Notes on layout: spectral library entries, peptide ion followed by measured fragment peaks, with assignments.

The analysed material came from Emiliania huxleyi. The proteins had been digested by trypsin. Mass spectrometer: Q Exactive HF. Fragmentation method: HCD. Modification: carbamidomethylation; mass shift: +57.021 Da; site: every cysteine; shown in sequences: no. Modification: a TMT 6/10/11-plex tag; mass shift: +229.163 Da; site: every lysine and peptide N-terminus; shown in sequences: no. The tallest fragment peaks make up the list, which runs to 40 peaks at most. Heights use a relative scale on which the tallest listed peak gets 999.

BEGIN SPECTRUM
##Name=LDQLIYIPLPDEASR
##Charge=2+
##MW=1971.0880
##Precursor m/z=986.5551
Product m/z;abundance;Annotation
1403.34;47;
1160.60;63;y10
1088.66;51;b7
997.53;78;y9
975.57;200;b6
947.58;71;a6
884.45;216;y8
812.51;237;b5
699.42;371;b4
674.31;76;y6
671.43;163;a4
657.28;52;y6-NH3
586.34;633;b3
558.35;149;a3
475.31;102;
462.23;398;y4
458.28;999;b2
444.22;81;y4-H2O
413.17;105;internal-PDEA
386.30;44;
357.18;48;internal-DQL
343.25;276;b1
342.13;121;internal-PDE
333.19;187;y3
316.11;45;internal-DEA
315.26;176;a1
245.12;62;y2-NH3
244.09;57;internal-DQ
230.17;833;intact tag
213.09;160;internal-PD
211.14;58;internal-IP
188.16;85;
186.15;74;
185.09;55;internal-PD-CO
183.15;69;internal-IP-CO
175.12;253;y1
173.15;53;
158.09;134;y1-NH3
136.08;78;Imm-Y
115.09;54;
END SPECTRUM
Estimated confidence: secure, 99%

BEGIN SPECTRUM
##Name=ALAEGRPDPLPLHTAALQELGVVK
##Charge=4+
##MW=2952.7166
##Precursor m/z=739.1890
Product m/z;abundance;Annotation
1039.57;84;b8
744.52;92;y5
730.43;198;b12^2+
631.43;363;y4
625.36;169;b10^2+
614.37;136;b4
614.01;134;b16^3+
598.41;158;
584.33;85;
574.41;101;y3
560.65;254;
520.29;951;b8^2+
485.33;199;b3
484.30;75;
475.34;443;y2
473.33;77;
471.75;90;
447.31;108;
442.32;83;
426.21;97;internal-GRPD
424.25;116;
415.21;320;
414.29;131;b2
414.25;100;b6^2+
376.28;882;y1
350.68;86;
343.25;166;
315.26;79;
301.21;135;b1
273.21;103;a1
248.18;189;
230.17;999;intact tag
226.12;91;
215.14;92;
213.09;79;internal-PD
183.15;155;
175.12;183;
136.08;181;
120.08;339;
110.07;390;Imm-H
END SPECTRUM
Estimated confidence: secure, 99%

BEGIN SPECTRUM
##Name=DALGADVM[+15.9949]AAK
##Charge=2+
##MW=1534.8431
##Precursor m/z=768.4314
Product m/z;abundance;Annotation
954.51;57;b8-CH4SO
943.54;94;y8-CH4SO
871.47;58;b7
848.41;37;
843.48;51;a7
815.48;40;y6-CH4SO
774.40;76;
772.40;232;b6
736.43;179;precursor-CH4SO^2+
735.92;38;
700.46;123;y5-CH4SO
687.37;65;
657.38;64;b5
601.39;159;y4-CH4SO
586.34;108;b4
558.32;51;
529.32;167;b3
518.35;110;y3
501.32;77;a3
447.31;162;y2
416.23;393;b2
388.24;167;a2
376.28;266;y1
372.24;158;
345.20;428;b1
344.25;57;
304.16;127;
301.24;46;
301.21;263;
273.21;282;
248.18;51;
230.17;999;intact tag
188.16;87;
186.15;92;
176.16;44;
175.12;280;
173.15;72;
159.09;37;
158.09;92;
116.07;39;
END SPECTRUM
Estimated confidence: secure, 99%

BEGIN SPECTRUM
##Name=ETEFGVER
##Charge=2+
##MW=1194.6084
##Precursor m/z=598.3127
Product m/z;abundance;Annotation
1040.50;64;
1038.49;63;
975.53;122;
973.52;102;
793.39;270;b5
736.37;75;b4
607.32;159;y5
596.35;108;
589.30;269;b3
565.83;370;
564.36;98;
561.31;64;a3
535.31;307;
507.31;171;
463.31;108;
460.26;65;b2
376.28;107;
372.24;343;
359.21;197;b1
344.25;92;
331.22;155;a1
301.21;315;
287.14;65;y2-NH3
273.21;185;
269.12;89;
248.18;83;
230.17;999;intact tag
226.12;60;
197.13;110;
188.16;109;
186.15;90;
181.10;62;
175.12;942;y1
173.15;60;
158.09;229;y1-NH3
136.08;113;
120.08;132;Imm-F
116.07;136;
115.09;67;
112.09;82;Imm-R-NH3
END SPECTRUM
Estimated confidence: secure, 99%